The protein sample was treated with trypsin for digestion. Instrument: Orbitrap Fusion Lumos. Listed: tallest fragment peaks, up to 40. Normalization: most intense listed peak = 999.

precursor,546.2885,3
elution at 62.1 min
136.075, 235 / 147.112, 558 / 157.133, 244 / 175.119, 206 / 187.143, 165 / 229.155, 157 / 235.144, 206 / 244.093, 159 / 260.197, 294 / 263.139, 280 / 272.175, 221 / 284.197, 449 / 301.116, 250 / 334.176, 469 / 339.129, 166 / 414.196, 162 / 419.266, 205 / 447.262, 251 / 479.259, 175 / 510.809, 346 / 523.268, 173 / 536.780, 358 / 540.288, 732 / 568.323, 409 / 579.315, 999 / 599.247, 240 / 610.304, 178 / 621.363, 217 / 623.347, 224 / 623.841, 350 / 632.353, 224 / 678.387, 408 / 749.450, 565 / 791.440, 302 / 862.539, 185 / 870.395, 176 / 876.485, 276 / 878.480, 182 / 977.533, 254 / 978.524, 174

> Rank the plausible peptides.
#1 QGSTQDSAIKDFVLK	99%

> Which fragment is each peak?
147.112 (y1) | 260.197 (y2) | 621.363 (y5) | 749.450 (y6) | 862.539 (y7) | 510.809 (y9^2+) | 568.323 (y10^2+) | 632.353 (y11^2+) | 623.347 (y11-18^2+) | 623.841 (y11-17^2+) | 599.247 (b6-18) | 870.395 (b9-18) | 540.288 (prec-18^3+)